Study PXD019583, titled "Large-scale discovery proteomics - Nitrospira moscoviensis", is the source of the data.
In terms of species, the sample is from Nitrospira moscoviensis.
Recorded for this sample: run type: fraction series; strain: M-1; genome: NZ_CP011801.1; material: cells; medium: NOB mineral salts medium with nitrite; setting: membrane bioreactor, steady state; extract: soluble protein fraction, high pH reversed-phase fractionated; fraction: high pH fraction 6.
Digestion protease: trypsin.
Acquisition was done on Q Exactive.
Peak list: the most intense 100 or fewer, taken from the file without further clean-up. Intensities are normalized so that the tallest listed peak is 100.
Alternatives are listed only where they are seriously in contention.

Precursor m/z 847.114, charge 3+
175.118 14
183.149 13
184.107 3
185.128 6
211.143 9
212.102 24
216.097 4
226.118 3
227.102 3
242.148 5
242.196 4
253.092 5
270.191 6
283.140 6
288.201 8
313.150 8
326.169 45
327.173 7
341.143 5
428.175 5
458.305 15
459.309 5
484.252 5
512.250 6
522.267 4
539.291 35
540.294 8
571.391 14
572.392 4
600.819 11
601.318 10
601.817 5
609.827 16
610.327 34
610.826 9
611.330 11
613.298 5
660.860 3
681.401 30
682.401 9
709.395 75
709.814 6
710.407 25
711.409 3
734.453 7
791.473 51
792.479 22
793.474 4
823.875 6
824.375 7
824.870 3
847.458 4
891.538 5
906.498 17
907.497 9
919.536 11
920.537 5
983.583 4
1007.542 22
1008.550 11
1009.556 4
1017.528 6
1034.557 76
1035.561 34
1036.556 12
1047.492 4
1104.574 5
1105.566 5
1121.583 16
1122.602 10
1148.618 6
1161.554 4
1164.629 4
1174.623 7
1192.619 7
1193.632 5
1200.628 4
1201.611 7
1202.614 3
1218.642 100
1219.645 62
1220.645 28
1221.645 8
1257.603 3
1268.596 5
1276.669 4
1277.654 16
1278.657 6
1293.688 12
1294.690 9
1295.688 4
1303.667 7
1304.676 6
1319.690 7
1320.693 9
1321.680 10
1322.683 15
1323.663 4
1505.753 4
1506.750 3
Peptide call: RIPGDAVPLDWTPNTDGYLGILR - 0.99
Mods: none
Monoisotopic mass: 2538.3231 Da
Share of listed intensity explained: 84%
Cleavages seen: 17 of 22
Protein's organism: Nitrospira moscoviensis
Measured neutral mass: 2538.320 Da
Residues the ladder does not order: R1-I2, P3-D5, P8-L9, G20-I21
Labelled peaks: 175.118 y1, 183.149 internal-IP-CO, 184.107 internal-PN-CO, 211.143 internal-IP, 212.102 internal-PN, 216.097 internal-NT, 242.196 a2, 270.191 b2, 288.201 y2, 313.150 internal-TPN, 326.169 internal-PLD, 327.173 internal-PLD M+1, 341.143 internal-PGDA, 428.175 internal-PNTD, 458.305 y4, 459.309 y4 M+1, 512.250 internal-PLDW, 522.267 b5-NH3, 539.291 b5, 540.294 b5 M+1, 571.391 y5, 572.392 y5 M+1, 600.819 y11-H2O^2+, 601.318 y11-H2O^2+ M+1, 601.817 y11-H2O^2+ M+2, 609.827 y11^2+, 610.327 b6, 611.330 b6 M+1, 613.298 internal-PLDWT, 681.401 a7, 682.401 a7 M+1, 709.395 b7, 734.453 y6, 791.473 y7, 792.479 y7 M+1, 891.538 a9, 906.498 y8, 907.497 y8 M+1, 919.536 b9, 920.537 b9 M+1, 1007.542 y9, 1008.550 y9 M+1, 1009.556 y9 M+2, 1017.528 b10-NH3, 1034.557 b10, 1035.561 b10 M+1, 1036.556 b10 M+2, 1104.574 y10-NH3, 1121.583 y10, 1200.628 y11-H2O, 1201.611 y11-NH3, 1202.614 y11-NH3 M+1, 1218.642 y11, 1219.645 y11 M+1, 1220.645 y11 M+2, 1221.645 y11 M+3, 1293.688 a12, 1294.690 a12 M+1, 1295.688 a12 M+2, 1303.667 b12-H2O, 1304.676 b12-H2O M+1, 1319.690 y12, 1320.693 y12 M+1, 1321.680 b12, 1322.683 b12 M+1, 1505.753 y13, 1506.750 y13 M+1